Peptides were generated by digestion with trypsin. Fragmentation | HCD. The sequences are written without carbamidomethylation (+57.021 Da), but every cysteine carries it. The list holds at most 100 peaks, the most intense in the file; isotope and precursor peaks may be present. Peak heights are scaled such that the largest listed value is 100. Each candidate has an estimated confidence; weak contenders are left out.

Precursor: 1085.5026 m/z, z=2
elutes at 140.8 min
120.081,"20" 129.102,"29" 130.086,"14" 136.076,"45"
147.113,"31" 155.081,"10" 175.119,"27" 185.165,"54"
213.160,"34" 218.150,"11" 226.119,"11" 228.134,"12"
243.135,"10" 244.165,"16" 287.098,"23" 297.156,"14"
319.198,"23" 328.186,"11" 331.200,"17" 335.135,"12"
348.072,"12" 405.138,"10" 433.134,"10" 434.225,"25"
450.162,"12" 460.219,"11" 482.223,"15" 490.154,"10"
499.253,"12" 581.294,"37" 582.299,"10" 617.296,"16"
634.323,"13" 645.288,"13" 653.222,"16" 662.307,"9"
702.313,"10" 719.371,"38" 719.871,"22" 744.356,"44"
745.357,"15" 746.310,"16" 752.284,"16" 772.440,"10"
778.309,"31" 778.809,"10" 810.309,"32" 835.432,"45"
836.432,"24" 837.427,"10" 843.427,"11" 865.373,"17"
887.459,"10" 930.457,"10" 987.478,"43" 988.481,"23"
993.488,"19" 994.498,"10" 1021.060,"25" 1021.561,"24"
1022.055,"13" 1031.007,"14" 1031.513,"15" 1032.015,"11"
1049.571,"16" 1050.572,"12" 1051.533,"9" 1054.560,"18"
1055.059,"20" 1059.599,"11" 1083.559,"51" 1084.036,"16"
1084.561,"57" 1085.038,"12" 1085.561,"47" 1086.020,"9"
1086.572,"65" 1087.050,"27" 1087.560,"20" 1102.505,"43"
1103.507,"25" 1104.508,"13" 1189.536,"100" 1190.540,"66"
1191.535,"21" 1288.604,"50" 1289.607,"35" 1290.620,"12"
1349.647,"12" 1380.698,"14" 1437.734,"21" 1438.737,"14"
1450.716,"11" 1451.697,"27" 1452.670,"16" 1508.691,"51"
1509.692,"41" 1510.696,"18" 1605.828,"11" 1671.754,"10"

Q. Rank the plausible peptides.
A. IVDNGYGYVSN[Deamidated]GSVYFDTAK - very strong

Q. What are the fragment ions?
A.
mz,ion
120.081,Imm-F
129.102,y1-H2O
130.086,y1-NH3
136.076,Imm-Y
147.113,y1
185.165,a2
213.160,b2
218.150,y2
287.098,int DNG
319.198,y3
328.186,b3
335.135,int NGY
434.225,y4
450.162,int DNGY
482.223,b5-NH3
499.253,b5
581.294,y5
582.299,y5 iso1
645.288,b6-NH3
702.313,b7-NH3
744.356,y6
745.357,y6 iso1
843.427,y7
865.373,b8-NH3
930.457,y8
987.478,y9
988.481,y9 iso1
1102.505,y10
1103.507,y10 iso1
1104.508,y10 iso2
1189.536,y11
1190.540,y11 iso1
1191.535,y11 iso2
1288.604,y12
1289.607,y12 iso1
1290.620,y12 iso2
1508.691,y14
1509.692,y14 iso1
1510.696,y14 iso2
1671.754,y15

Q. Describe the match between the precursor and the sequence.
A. Referenced to the computed m/z of 1085.5024, the error is +0.2 ppm.

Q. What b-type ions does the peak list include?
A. b2, b3 and b5.

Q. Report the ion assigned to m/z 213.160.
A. The identity of the m/z 213.160 peak is b2: the first 2 residues (IV), charge 1+.